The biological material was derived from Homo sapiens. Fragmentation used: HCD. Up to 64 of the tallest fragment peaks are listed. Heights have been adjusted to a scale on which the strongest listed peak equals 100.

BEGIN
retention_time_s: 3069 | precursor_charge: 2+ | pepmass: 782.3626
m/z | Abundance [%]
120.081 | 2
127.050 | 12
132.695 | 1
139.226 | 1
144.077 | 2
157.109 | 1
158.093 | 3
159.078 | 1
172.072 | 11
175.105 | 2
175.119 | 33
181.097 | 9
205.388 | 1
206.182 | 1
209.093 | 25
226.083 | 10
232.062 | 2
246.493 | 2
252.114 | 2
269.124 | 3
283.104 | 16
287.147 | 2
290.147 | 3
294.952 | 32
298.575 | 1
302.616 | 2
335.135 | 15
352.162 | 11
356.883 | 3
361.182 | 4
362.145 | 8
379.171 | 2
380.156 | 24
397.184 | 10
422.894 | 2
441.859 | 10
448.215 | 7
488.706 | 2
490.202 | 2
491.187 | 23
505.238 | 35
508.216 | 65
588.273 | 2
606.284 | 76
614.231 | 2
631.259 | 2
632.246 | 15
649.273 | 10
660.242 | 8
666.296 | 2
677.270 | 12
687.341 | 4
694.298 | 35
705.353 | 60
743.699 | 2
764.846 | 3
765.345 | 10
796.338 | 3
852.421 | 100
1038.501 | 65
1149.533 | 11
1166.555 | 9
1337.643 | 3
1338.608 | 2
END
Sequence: EPGNQWFVTGSADR (99%)
Chemical formula: C68H98N20O23; Mass error: -0.5 ppm; Source protein: Pleiotropic regulator 1 (PLRG1, O43660); Protein positions: 213-226
Annotated peaks: [(852.421, "y_8"), (606.284, "y_6"), (508.216, "b_5-H2O"), (1038.501, "y_9"), (705.353, "y_7"), (505.238, "y_5"), (694.298, "b_6-H2O"), (175.119, "y_1"), (209.093, "b_2-H2O"), (380.156, "b_4-H2O"), (172.072, "internal GN"), (1149.533, "y_10-NH3"), (397.184, "internal PGNQ"), (1166.555, "y_10"), (448.215, "y_4"), (361.182, "y_3"), (687.341, "y_7-H2O"), (158.093, "y_1-NH3"), (269.124, "internal PGN"), (290.147, "y_2"), (588.273, "y_6-H2O"), (144.077, "internal GN-CO"), (120.081, "imm F"), (159.078, "internal TG"), (157.109, "y_1-H2O")]